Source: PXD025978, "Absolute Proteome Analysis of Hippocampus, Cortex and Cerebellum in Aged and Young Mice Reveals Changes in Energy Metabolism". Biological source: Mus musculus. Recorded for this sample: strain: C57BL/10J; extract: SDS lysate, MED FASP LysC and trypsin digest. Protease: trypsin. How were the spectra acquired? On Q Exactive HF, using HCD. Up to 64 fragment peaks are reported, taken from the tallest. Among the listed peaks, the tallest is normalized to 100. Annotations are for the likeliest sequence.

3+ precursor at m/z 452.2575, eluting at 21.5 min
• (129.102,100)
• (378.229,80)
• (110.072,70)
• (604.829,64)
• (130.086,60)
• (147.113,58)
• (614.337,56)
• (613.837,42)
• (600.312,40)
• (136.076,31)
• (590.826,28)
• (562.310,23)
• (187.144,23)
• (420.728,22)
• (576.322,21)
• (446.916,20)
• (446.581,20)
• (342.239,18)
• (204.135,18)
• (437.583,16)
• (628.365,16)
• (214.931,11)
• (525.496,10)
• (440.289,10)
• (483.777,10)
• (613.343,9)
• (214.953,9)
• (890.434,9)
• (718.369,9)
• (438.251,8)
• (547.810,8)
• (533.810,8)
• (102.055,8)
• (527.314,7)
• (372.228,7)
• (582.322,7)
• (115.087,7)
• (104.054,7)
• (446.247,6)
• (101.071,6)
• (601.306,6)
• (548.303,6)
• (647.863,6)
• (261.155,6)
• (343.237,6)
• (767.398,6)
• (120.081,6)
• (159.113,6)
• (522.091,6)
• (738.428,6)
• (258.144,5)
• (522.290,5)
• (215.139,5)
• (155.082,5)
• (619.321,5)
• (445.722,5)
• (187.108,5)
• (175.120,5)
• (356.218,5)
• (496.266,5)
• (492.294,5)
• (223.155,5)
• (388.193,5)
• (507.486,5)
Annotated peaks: 101.071 [imm(Q)] | 129.102 [y1-H2O] | 130.086 [y1-NH3] | 147.113 [y1] | 187.108 [y2-NH3] | 187.144 [a2] | 204.135 [y2] | 215.139 [b2] | 261.155 [y3] | 378.229 [b6^2] | 446.247 [prec-H2O^3] | 446.581 [prec-NH3^3] | 446.916 [prec-NH3^3 iso1] | 483.777 [b8^2] | 547.810 [b9^2] | 562.310 [y10-NH3^2] | 576.322 [b10^2] | 600.312 [y6] | 604.829 [b11^2] | 738.428 [b6-NH3]
Candidate sequences:
* TIRIRDPNQGGK (0.99)
Chemical formula: C56H99N21O18
Theoretical neutral mass: 1353.7477 Da
Error: +2.2 ppm
Bonds covered: 6 of 11
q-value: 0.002
Neutral mass: 1353.751 Da
Order taken from the database: T1-I2, R3-D6, P7-N8